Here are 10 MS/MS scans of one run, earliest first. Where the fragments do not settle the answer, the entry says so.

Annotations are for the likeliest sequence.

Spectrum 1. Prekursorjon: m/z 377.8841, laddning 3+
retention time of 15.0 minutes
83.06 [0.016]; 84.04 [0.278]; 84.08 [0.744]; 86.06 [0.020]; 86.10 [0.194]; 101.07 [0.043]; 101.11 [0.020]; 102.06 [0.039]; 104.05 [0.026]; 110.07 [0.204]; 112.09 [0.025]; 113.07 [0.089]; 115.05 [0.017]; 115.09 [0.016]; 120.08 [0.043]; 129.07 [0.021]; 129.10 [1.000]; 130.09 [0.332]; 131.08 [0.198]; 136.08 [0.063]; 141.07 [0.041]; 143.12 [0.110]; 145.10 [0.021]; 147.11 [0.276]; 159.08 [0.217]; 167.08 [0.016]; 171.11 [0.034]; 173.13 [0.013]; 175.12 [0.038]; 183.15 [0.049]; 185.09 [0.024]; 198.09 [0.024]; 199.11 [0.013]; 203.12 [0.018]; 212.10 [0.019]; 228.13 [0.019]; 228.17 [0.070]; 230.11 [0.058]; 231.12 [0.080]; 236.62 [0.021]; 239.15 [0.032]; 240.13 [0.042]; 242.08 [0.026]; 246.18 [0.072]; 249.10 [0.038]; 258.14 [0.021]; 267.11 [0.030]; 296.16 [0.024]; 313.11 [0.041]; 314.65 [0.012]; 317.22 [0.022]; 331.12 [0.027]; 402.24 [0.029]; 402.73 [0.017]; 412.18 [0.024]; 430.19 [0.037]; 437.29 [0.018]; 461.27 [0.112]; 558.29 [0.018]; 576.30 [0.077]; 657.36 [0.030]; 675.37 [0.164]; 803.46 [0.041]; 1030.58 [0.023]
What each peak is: 84.08 imm(K-NH3), 101.11 imm(K), 129.10 y1-H2O, 130.09 y1-NH3, 131.08 a2, 141.07 b2-H2O, 147.11 y1, 159.08 b2, 212.10 b3-H2O, 228.13 int GAV, 228.17 y2-H2O, 230.11 b3, 240.13 int SAV-H2O, 246.18 y2, 258.14 int SAV, 317.22 y3, 331.12 int DGSA, 402.24 y8^2, 461.27 y5, 558.29 y6-H2O, 576.30 y6, 657.36 y7-H2O, 675.37 y7, 803.46 y8, 1030.58 y11
Call: TGAVKVDGSAVK (secure, 99%)
Explained intensity: 66%
Protein's organism: Priestia megaterium
Precursor neutral mass: 1130.630 Da
Order not fixed by the main ion series: G8-S9

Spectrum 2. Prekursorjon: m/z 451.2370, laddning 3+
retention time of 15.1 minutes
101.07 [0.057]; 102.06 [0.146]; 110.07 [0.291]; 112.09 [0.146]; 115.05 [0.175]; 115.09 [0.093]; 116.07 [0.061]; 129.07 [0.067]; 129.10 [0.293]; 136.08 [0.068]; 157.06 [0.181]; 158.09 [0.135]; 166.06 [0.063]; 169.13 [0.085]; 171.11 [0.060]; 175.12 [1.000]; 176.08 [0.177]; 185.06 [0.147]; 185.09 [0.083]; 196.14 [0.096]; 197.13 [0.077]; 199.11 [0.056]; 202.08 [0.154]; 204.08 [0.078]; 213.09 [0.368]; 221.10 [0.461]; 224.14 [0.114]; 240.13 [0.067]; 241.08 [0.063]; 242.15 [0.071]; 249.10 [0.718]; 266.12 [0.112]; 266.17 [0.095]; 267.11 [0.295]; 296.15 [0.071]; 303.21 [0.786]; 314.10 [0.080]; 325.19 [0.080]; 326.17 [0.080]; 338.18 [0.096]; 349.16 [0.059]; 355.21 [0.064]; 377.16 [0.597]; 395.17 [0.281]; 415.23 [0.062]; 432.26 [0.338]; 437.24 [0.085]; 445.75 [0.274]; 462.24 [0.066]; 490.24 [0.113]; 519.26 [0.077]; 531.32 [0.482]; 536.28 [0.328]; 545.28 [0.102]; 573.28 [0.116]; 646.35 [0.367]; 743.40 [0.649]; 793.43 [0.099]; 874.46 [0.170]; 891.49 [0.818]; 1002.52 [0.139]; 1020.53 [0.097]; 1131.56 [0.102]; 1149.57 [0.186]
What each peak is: 101.07 imm(Q), 102.06 a1, 110.07 imm(H), 112.09 imm(R-NH3), 158.09 y1-NH3, 171.11 int TP-CO, 175.12 y1, 185.09 int PD-CO, 199.11 int TP, 213.09 int PD, 242.15 int QL, 249.10 b2-H2O, 266.12 int HQ, 266.17 y4^2, 267.11 b2, 296.15 b5-H2O^2, 303.21 y2, 377.16 b3-H2O, 395.17 b3, 415.23 y3-NH3, 432.26 y3, 490.24 b4-H2O, 531.32 y4, 646.35 y5, 743.40 y6
Call: EHQLTPDVEKR (secure, 99%)
Explained intensity: 57%
Protein's organism: Priestia megaterium
Precursor neutral mass: 1350.689 Da
Order not fixed by the main ion series: E1-H2, L4-T5

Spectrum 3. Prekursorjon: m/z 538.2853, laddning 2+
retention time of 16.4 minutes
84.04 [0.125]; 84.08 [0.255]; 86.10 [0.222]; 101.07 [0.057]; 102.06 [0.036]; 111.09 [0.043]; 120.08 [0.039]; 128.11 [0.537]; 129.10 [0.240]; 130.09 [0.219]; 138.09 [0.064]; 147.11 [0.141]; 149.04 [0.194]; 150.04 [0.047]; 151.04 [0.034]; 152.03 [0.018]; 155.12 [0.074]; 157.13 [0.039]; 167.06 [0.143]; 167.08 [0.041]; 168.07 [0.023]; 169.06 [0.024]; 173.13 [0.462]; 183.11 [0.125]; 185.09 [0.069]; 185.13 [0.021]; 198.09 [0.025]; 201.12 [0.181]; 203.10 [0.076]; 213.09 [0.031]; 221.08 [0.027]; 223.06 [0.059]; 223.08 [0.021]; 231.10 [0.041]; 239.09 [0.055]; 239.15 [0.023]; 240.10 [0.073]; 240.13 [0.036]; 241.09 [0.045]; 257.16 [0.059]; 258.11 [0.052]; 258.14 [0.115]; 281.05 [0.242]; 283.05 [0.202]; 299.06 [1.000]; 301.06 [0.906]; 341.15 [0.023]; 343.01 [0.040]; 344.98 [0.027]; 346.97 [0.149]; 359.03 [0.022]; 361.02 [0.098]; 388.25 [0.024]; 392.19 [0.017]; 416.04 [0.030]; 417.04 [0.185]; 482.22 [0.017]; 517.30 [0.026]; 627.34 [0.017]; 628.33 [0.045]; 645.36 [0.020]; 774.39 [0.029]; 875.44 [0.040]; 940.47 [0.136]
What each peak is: 84.04 imm(E-H2O), 84.08 imm(K-NH3), 86.10 imm(L/I), 101.07 imm(Q), 102.06 imm(E), 129.10 y1-H2O, 130.09 y1-NH3, 147.11 y1, 173.13 a2, 183.11 b2-H2O, 201.12 b2, 257.16 y2-H2O, 258.14 y2-NH3, 388.25 y3, 517.30 y4, 627.34 y5-H2O, 628.33 y5-NH3, 645.36 y5, 774.39 y6, 875.44 y7
Call: VTTEQELQK (secure, 99%)
Explained intensity: 32%
Protein's organism: Priestia megaterium
Precursor neutral mass: 1074.556 Da
Order not fixed by the main ion series: V1-T2, L7-Q8

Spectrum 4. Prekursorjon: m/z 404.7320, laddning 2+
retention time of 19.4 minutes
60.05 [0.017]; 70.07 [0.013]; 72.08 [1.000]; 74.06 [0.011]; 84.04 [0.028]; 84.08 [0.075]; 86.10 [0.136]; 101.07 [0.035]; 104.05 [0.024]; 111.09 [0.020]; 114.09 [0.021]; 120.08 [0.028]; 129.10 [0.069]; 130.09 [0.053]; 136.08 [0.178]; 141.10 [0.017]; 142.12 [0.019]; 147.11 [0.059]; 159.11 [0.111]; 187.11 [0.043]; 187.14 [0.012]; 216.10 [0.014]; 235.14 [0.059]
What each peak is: 60.05 imm(S), 72.08 imm(V), 74.06 imm(T), 84.04 imm(Q-NH3), 84.08 imm(K-NH3), 101.07 imm(Q), 120.08 imm(F), 129.10 y1-H2O, 130.09 y1-NH3, 147.11 y1, 159.11 a2, 187.11 b2, 216.10 int SQ
Call: VSQTFVK (favoured, 70%)
Precursor neutral mass: 807.449 Da

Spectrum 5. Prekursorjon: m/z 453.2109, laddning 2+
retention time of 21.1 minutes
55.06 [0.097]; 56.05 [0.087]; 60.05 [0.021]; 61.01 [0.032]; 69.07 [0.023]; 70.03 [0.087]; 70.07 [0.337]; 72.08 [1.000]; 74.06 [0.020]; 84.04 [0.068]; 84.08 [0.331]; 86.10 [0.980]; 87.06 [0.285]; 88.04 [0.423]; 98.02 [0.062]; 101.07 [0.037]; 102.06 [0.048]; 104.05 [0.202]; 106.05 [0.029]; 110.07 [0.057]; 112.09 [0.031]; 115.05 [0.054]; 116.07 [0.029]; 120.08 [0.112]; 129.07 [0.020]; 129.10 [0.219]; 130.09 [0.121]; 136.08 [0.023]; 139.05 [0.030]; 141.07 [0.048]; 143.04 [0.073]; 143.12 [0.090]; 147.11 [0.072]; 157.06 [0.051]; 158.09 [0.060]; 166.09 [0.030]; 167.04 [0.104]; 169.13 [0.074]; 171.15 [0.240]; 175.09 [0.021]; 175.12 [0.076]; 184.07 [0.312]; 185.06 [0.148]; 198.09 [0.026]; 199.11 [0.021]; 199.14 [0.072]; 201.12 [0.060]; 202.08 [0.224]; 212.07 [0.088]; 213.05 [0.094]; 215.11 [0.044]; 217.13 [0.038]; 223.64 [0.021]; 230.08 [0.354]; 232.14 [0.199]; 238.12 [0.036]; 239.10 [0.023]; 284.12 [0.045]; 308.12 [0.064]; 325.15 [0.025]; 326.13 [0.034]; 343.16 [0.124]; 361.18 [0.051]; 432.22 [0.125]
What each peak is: 84.04 imm(E-H2O), 86.10 imm(L/I), 87.06 a1, 88.04 imm(D), 102.06 imm(E), 104.05 imm(M), 112.09 imm(R-NH3), 158.09 y1-NH3, 175.12 y1, 202.08 a2, 212.07 b2-H2O, 213.05 b2-NH3, 215.11 y2-NH3, 230.08 b2, 232.14 y2, 325.15 b3-H2O, 326.13 b3-NH3, 343.16 b3, 361.18 y3, 432.22 y4
Call: NDLMAEGR (secure, 99%)
Explained intensity: 44%
Protein's organism: Priestia megaterium
Precursor neutral mass: 904.407 Da
Order not fixed by the main ion series: N1-D2

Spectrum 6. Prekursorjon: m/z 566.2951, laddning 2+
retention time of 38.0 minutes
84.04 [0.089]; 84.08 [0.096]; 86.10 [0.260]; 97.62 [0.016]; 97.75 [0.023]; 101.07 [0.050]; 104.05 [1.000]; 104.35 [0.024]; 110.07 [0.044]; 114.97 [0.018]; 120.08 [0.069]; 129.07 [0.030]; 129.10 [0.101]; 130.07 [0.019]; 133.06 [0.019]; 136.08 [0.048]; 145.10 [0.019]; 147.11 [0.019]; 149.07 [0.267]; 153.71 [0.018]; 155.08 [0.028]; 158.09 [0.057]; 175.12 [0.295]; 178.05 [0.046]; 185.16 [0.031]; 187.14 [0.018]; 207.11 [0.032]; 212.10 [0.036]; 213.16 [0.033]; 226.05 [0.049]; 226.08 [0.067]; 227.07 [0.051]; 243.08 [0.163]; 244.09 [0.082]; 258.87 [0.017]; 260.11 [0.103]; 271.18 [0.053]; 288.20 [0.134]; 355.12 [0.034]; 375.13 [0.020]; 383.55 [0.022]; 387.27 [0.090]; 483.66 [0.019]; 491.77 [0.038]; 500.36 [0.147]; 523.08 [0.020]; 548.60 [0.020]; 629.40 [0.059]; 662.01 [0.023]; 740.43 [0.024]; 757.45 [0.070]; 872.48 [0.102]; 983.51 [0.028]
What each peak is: 84.04 imm(E-H2O), 86.10 imm(L/I), 101.07 imm(Q), 104.05 imm(M), 158.09 y1-NH3, 175.12 y1, 185.16 int LV-CO, 213.16 int LV, 243.08 b2-NH3, 244.09 int QD, 260.11 b2, 271.18 y2-NH3, 288.20 y2, 375.13 b3, 387.27 y3, 491.77 y8-H2O^2, 500.36 y4, 629.40 y5, 740.43 y6-NH3, 757.45 y6, 872.48 y7, 983.51 y8-NH3
Call: MQDQELVIR (secure, 99%)
Explained intensity: 69%
Protein's organism: Priestia megaterium
Precursor neutral mass: 1130.576 Da
Order not fixed by the main ion series: M1-Q2

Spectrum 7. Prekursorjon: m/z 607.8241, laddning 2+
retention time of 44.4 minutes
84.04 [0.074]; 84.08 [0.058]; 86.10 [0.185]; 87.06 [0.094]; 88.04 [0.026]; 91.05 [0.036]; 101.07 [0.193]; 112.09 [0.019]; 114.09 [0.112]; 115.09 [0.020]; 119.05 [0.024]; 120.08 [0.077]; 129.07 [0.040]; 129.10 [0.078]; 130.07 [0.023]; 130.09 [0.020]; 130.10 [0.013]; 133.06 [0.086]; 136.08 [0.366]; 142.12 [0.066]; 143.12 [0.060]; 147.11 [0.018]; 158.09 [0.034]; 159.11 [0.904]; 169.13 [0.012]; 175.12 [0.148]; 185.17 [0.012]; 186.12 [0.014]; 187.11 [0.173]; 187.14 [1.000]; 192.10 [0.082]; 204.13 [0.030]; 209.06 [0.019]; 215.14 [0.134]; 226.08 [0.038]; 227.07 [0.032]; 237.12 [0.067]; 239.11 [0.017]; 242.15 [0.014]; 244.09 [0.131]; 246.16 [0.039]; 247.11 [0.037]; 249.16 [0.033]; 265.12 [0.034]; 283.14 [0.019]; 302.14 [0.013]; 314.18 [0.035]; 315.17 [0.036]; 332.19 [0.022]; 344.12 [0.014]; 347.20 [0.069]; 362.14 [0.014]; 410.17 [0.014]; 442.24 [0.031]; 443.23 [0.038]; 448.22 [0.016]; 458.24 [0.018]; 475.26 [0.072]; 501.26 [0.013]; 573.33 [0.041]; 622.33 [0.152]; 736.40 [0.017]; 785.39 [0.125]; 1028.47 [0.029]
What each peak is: 84.04 imm(Q-NH3), 84.08 imm(K-NH3), 86.10 imm(L/I), 101.07 imm(Q), 129.10 y1-H2O, 130.09 y1-NH3, 136.08 imm(Y), 147.11 y1, 186.12 y2-H2O, 187.11 y2-NH3, 187.14 a2, 204.13 y2, 215.14 b2, 314.18 y3-H2O, 315.17 y3-NH3, 332.19 y3, 442.24 y4-H2O, 443.23 y4-NH3, 573.33 y5, 736.40 y6
Call: TIYTYIQQGK (secure, 99%)
Explained intensity: 47%
Protein's organism: Priestia megaterium
Precursor neutral mass: 1213.634 Da
Order not fixed by the main ion series: T1-I2, Y3-T4, I6-Q7
Probable co-eluting peptide: SVDQYFQTAR [z=2] - 175.12 y1, 246.16 y2, 302.14 b3, 347.20 y3, 475.26 y4, 622.33 y5, 785.39 y6

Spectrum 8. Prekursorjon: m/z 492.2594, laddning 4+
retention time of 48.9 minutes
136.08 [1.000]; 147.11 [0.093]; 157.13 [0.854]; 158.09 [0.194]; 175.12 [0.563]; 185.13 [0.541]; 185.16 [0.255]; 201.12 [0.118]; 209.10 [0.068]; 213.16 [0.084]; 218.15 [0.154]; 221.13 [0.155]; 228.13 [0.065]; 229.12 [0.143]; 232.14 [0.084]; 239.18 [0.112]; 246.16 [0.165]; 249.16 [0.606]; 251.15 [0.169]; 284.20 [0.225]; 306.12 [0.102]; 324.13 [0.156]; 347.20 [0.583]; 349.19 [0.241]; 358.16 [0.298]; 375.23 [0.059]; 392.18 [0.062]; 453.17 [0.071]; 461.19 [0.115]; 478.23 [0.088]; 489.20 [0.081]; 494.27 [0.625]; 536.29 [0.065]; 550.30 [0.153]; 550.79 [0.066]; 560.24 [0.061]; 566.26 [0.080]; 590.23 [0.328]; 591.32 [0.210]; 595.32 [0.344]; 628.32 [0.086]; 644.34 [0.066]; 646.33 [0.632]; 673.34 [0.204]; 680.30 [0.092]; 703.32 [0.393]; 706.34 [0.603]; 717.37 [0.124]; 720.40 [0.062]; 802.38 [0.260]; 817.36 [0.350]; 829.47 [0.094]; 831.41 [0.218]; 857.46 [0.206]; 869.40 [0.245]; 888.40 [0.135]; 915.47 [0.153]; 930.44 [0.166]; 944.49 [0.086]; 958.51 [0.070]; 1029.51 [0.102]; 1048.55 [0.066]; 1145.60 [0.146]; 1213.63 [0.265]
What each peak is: 157.13 a2, 158.09 y1-NH3, 175.12 y1, 185.13 b2, 246.16 y2, 284.20 b3, 324.13 int HAD, 347.20 y3, 453.17 int ADHE, 461.19 int HADH, 478.23 y13^3, 494.27 y4, 550.30 b10^2, 595.32 y5, 720.40 b7, 829.47 a8, 857.46 b8, 1213.63 b11
Call: ALVLHADHELNASTFTAR (secure, 99%)
Explained intensity: 37%
Protein's organism: Priestia megaterium
Precursor neutral mass: 1965.008 Da
Order not fixed by the main ion series: A1-L2, L4-H5, A6-D7, E9-L10, A12-S13

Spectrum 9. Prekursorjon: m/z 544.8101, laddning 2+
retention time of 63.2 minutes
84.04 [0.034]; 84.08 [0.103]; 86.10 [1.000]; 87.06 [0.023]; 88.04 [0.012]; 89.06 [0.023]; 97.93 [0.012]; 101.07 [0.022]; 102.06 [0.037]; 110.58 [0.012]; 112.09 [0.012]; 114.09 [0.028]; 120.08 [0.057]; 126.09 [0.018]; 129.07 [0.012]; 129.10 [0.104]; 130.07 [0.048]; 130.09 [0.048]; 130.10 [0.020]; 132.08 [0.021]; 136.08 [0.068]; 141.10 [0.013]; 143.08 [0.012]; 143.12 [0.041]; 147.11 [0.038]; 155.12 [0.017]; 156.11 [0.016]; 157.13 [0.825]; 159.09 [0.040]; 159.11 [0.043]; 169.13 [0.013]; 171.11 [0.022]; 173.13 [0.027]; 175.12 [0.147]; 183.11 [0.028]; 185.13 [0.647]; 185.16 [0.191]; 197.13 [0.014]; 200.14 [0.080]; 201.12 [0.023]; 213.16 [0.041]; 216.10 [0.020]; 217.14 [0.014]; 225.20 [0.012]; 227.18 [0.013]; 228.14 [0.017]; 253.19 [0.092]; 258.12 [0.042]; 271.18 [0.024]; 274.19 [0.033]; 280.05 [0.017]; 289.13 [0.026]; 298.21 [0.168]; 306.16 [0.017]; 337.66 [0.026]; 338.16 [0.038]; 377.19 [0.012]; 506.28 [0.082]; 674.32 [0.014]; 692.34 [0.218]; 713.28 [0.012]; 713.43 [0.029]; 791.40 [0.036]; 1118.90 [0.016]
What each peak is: 84.04 imm(E-H2O), 86.10 imm(L/I), 102.06 imm(E), 112.09 imm(R-NH3), 157.13 a2, 173.13 int SL-CO, 175.12 y1, 183.11 int SL-H2O, 185.13 b2, 185.16 int LV-CO, 201.12 int SL, 213.16 int LV, 227.18 int IL, 289.13 y2-NH3, 298.21 b3, 306.16 y2, 338.16 y6-NH3^2, 506.28 y4, 674.32 y6-H2O, 692.34 y6, 791.40 y7
Call: AILVGESLMR (secure, 99%)
Explained intensity: 73%
Protein's organism: Priestia megaterium
Precursor neutral mass: 1087.606 Da
Order not fixed by the main ion series: A1-I2, G5-E6, S7-L8

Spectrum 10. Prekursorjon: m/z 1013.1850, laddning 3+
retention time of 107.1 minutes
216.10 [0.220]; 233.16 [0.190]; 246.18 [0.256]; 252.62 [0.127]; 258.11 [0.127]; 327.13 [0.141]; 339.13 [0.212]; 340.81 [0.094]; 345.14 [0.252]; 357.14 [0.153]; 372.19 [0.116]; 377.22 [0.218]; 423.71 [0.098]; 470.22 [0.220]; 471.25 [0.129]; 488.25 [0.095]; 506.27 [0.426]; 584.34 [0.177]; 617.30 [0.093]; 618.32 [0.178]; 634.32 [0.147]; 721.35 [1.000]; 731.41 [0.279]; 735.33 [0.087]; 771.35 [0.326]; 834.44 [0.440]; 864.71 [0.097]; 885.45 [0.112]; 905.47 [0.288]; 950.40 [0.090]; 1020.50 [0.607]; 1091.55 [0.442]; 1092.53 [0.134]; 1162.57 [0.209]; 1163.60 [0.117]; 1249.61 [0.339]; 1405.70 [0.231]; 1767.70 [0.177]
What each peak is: 216.10 int SQ, 246.18 y2, 258.11 int QE, 327.13 int SQE-H2O, 345.14 int SQE, 357.14 b4-H2O, 372.19 int KGAD, 377.22 y3, 470.22 b5-H2O, 488.25 y4-H2O, 506.27 y4, 617.30 y5-NH3, 634.32 y5, 721.35 y6, 771.35 b8-H2O, 834.44 y7, 905.47 y8, 1020.50 y9, 1091.55 y10, 1162.57 y11, 1249.61 y12, 1405.70 y14
Call: ESGTLSDVIKGADVFIGVSAADALSQEMVK (probable, 90%)
Explained intensity: 73%
Protein's organism: Priestia megaterium
Precursor neutral mass: 3036.533 Da
Order not fixed by the main ion series: E1-I16, G17-V18, V29-K30

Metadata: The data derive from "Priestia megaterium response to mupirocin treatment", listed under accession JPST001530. The sample analysed here came from Priestia megaterium NBRC 15308 = ATCC 14581. The study examines the expression of two isoleucyl-tRNA synthetase genes (ileS1, constitutive; ileS2, stress-induced and conferring mupirocin resistance) in Priestia megaterium. Cells were grown under control conditions and with mupirocin, and their proteomes were analysed. Sample details: strain: NBRC 15308 (ATCC 14581). Peptides were produced with trypsin as the protease. For these measurements the instrument was Q Exactive.